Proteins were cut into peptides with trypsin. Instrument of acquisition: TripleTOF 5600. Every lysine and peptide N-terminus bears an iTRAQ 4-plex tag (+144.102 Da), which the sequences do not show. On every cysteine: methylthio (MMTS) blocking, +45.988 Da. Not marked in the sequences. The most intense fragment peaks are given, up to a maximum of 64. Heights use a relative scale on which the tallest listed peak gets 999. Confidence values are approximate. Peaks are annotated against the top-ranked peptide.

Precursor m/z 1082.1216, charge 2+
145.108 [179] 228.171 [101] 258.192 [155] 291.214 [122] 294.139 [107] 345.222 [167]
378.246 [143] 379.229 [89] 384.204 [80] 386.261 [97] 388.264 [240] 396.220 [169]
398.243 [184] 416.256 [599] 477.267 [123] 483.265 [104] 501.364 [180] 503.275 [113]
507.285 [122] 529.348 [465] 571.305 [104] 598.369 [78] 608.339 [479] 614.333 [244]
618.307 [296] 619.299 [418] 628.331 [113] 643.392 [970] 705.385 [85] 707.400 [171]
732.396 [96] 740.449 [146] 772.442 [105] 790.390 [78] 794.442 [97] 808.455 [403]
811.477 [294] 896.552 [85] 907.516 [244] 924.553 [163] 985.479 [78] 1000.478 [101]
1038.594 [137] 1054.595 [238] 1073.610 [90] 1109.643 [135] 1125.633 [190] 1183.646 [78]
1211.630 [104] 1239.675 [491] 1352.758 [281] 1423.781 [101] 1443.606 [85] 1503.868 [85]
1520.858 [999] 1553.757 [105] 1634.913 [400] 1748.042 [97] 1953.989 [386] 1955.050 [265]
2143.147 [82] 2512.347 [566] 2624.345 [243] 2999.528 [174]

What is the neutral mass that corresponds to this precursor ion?
With 1.00728 as the proton mass, (m/z − 1.00728) × 2 = 2162.229 Da.

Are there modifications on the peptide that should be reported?
No modifications to list.

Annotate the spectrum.
m/z 291.21: y1+
m/z 378.25: y2+
m/z 507.29: y3+
m/z 608.34: y4+
m/z 707.40: y5+
m/z 808.46: y6+
m/z 907.52: y7+
m/z 1054.60: y8+
m/z 1125.63: y9+
m/z 1239.68: y10+
m/z 1352.76: y11+
m/z 1423.78: y12+
m/z 1520.86: y13+
m/z 1634.91: y14+
m/z 258.19: b1+
m/z 345.22: b2+
m/z 416.26: b3+
m/z 529.35: b4+
m/z 643.39: b5+
m/z 740.45: b6+
m/z 811.48: b7+
m/z 924.55: b8+
m/z 1038.59: b9+
m/z 1109.64: b10+
m/z 794.44: b7-NH3+
m/z 388.26: a3+
m/z 1073.61: prec-NH3++
m/z 614.33: int(PALNAF)
m/z 145.11: tag ion

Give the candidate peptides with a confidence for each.
ISALNPALNAFVTVTESK - very high

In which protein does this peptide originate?
Glutamyl-tRNA(Gln) amidotransferase subunit A (gatA, A0A2W1K098), residues 33 to 50.

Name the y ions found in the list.
y1, y2, y3, y4, y5, y6, y7, y8, y9, y10, y11, y12, y13 and y14.

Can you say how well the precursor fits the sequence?
The expected m/z is 1082.1168, making the error +4.4 ppm.

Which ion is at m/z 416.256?
Assignment for m/z 416.256: b3+, i.e. the first 3 residues (ISA), charge 1+.